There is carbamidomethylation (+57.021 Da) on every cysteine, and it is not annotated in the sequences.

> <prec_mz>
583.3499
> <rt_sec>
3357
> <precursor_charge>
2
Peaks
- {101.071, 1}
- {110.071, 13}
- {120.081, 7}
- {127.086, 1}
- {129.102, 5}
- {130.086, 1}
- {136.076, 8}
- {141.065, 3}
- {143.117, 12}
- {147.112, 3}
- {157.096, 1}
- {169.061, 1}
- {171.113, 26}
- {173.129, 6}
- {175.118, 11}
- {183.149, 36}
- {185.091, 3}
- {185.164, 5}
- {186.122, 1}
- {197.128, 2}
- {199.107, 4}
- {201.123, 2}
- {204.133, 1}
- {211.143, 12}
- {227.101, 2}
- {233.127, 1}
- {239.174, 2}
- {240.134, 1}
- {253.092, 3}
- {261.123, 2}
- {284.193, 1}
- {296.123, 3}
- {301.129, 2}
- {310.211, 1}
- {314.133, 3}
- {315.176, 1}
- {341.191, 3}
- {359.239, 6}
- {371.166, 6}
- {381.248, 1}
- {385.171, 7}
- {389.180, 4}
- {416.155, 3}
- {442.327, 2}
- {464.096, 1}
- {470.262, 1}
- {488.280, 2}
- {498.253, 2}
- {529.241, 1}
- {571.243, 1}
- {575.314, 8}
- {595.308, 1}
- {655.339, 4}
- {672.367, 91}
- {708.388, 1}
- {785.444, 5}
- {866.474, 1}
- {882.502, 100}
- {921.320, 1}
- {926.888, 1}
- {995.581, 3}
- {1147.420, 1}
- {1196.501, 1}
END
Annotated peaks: {"175.118": "y1", "359.239": "y3", "488.280": "y4", "575.314": "y5", "672.367": "y6", "785.444": "y7", "882.502": "y8", "995.581": "y9", "171.113": "b2", "284.193": "b3", "381.248": "b4", "655.339": "y6-NH3", "143.117": "a2", "157.096": "internal-PS-CO", "183.149": "internal-IP-CO", "185.091": "internal-PS", "211.143": "internal-IP", "296.123": "internal-PSE-H2O", "314.133": "internal-PSE", "385.171": "internal-PSEA", "498.253": "internal-PSEAI", "595.308": "internal-PLPSEA"}
Possible peptides:
1) VAIPLPSEAIR [near certain]
Chemical formula: C53H92N14O15; Precursor mass error: -1.2 ppm; Share of listed intensity explained: 76%; Backbone bonds with an ion: 8 of 10; Observed mass: 1164.685 Da; Residues the ladder does not order: V1-A2, A9-I10

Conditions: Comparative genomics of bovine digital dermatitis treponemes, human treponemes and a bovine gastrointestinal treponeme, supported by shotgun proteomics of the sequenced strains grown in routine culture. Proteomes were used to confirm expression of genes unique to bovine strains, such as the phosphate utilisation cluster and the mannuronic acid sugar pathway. Sample details: material: cell pellet. Proteolysis: trypsin. Instrument used: Q Exactive.